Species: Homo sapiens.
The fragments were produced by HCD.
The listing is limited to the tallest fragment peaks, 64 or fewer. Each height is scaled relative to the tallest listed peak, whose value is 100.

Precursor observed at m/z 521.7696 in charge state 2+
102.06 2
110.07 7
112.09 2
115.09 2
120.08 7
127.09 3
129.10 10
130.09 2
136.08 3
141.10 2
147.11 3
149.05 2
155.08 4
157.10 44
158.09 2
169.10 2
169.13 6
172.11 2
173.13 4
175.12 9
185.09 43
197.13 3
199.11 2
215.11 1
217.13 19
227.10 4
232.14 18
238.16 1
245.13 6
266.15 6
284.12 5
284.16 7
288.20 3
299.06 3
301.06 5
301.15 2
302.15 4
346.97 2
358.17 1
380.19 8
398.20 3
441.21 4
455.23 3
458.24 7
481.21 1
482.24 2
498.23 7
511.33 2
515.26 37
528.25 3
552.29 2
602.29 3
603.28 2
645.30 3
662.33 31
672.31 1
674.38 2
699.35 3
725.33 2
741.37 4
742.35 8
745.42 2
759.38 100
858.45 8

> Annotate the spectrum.
- y1 +R, 175.12
- y2 +G, 232.14
- y4 +PE, 458.24
- y5 +G, 515.26
- y6 +F, 662.33
- y7 +P, 759.38
- y7++, 380.19
- y8 +V, 858.45
- b2 +SP, 185.09
- b3 +V, 284.16
- y1-NH3, 158.09
- y2-NH3, 215.11
- y4-NH3, 441.21
- y5-NH3, 498.23
- y6-NH3, 645.30
- y7-H2O, 741.37
- y7-NH3, 742.35
- b3-H2O, 266.15
- a2, 157.10
- int GP-CO, 127.09
- int GP, 155.08
- int PV-CO, 169.13
- int PV, 197.13
- int PE-CO, 199.11
- int PF-CO, 217.13
- int PE, 227.10
- int PF, 245.13
- int GPE, 284.12
- int PFG, 302.15
- int PFGPE, 528.25
- immonium E, 102.06
- immonium R-NH3, 112.09
- immonium F, 120.08

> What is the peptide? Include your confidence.
SPVPFGPEGR
How sure: confident, 99%

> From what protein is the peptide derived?
Endothelial lipase (LIPG, Q9Y5X9), residues 21 to 30.

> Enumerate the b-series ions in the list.
b2 and b3.

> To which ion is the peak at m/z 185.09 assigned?
The ion at m/z 185.09 is b2, corresponding to the first 2 residues (SP), charge 1+.

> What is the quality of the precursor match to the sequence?
Using the theoretical m/z of 521.7694, one obtains an error of +0.3 ppm.